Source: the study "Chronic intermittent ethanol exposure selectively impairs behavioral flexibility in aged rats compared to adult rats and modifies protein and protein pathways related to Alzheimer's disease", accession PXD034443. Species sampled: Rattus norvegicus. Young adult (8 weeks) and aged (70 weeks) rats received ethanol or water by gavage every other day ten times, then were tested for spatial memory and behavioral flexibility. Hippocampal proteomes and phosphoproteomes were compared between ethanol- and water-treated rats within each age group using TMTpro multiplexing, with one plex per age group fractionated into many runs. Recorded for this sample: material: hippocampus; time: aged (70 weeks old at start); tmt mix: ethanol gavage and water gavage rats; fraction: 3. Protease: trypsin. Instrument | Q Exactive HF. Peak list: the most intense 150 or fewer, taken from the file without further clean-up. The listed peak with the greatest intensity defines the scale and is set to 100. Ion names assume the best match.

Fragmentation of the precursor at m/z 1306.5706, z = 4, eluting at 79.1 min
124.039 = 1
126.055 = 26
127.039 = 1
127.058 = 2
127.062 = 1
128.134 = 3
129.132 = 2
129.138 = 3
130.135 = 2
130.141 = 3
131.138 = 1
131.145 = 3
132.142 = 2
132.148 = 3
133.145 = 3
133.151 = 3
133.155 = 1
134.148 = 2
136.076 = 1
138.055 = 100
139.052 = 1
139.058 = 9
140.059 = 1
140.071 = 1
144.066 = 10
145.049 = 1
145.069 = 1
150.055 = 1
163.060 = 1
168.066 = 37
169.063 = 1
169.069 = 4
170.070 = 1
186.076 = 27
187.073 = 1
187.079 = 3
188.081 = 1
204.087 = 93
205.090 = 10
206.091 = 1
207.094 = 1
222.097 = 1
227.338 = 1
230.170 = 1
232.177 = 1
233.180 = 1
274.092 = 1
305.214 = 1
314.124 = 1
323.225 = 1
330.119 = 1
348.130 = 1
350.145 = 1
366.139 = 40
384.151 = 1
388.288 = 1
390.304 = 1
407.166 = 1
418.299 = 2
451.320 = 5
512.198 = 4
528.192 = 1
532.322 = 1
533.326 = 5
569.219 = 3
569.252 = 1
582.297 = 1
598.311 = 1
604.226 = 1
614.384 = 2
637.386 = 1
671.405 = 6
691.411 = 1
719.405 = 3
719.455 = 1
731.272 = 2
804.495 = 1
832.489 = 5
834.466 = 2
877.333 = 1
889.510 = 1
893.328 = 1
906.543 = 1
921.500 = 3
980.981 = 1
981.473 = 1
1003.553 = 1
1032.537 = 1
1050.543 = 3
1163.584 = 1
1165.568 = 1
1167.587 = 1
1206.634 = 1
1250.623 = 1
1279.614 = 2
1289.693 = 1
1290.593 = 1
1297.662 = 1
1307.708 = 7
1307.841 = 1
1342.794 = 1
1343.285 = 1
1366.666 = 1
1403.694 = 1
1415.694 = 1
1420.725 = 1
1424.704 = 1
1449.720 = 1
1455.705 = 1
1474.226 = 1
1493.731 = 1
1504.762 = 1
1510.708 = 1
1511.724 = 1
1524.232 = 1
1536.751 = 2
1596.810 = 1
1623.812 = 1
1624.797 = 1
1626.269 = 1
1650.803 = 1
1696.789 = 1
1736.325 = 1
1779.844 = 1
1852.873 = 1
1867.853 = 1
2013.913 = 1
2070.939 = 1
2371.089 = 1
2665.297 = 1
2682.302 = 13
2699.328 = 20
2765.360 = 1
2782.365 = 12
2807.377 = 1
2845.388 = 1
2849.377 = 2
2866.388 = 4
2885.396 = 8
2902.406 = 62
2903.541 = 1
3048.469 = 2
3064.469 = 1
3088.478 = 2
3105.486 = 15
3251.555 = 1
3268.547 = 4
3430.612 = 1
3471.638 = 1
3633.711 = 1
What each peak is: 451.320 (y1+); 614.384 (y2+); 671.405 (y3+); 834.466 (y4+); 921.500 (y5+); 1050.543 (y6+); 1165.568 (y7+); 1279.614 (y8+); 1449.720 (y10+); 1536.751 (y11+); 1696.789 (y12+); 418.299 (b1+); 533.326 (b2+); 719.405 (b3+); 832.489 (b4+); 889.510 (b5+); 804.495 (a4+); 138.055 (HexNAc fragment oxonium); 144.066 (HexNAc fragment oxonium); 168.066 (HexNAc-2H2O oxonium); 186.076 (HexNAc-H2O oxonium); 204.087 (HexNAc oxonium); 366.139 (HexHexNAc oxonium); 512.198 (HexHexNAcFuc oxonium); 528.192 (Hex2HexNAc oxonium); 2699.328 (Y0+); 2902.406 (Y1+); 3048.469 (Y1+Fuc+); 3105.486 (Y2+); 305.214 (intact tag); 128.134 (reporter); 129.132 (reporter); 129.138 (reporter); 130.135 (reporter); 130.141 (reporter); 131.138 (reporter); 131.145 (reporter); 132.142 (reporter); 132.148 (reporter); 133.145 (reporter); 133.151 (reporter); 133.155 (reporter); 134.148 (reporter); 139.058 (HexNAc fragment oxonium isotope); 145.069 (HexNAc fragment oxonium isotope); 169.069 (HexNAc-2H2O oxonium isotope); 170.070 (HexNAc-2H2O oxonium 2nd isotope); 187.079 (HexNAc-H2O oxonium isotope); 188.081 (HexNAc-H2O oxonium 2nd isotope); 205.090 (HexNAc oxonium isotope); 206.091 (HexNAc oxonium 2nd isotope); 207.094 (HexNAc oxonium 3rd isotope)
Call: [TMTpro]-LDWLGNC[Carbamidomethyl]SGLNDESYGYK[TMTpro], glycosylated (about 2524 Da of glycan, composition uncertain), strong
Neutral mass: 5222.253 Da